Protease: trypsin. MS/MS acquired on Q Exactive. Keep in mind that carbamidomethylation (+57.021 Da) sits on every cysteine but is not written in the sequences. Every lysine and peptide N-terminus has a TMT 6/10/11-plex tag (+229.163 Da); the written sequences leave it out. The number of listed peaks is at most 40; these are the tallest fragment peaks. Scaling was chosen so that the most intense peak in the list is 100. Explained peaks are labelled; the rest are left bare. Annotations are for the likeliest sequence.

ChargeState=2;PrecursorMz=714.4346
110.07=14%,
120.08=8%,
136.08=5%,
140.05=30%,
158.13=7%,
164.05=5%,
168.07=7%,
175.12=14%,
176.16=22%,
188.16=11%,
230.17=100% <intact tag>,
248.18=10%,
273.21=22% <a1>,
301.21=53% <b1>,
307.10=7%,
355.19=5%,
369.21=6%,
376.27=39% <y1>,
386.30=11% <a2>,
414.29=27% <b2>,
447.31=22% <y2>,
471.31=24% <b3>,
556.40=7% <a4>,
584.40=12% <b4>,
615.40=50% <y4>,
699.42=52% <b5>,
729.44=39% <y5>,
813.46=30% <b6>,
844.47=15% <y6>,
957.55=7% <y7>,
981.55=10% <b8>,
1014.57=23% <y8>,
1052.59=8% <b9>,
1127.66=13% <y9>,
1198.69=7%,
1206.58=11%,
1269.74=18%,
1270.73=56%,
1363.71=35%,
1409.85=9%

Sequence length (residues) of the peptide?
It has 10 residues.

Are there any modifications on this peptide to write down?
No, none to report.

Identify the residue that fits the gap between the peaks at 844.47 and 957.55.
Spacing 113.08 -> leucine or isoleucine (L/I), residue mass 113.08.

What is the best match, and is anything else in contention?
AIGIDNPAAK
Match confidence: 0.99
Could also be: nothing close

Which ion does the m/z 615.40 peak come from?
The signal at m/z 615.40 is annotated y4: the last 4 residues (PAAK), charge 1+.

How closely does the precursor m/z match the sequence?
Calculated m/z: 714.4348; error: -0.2 ppm.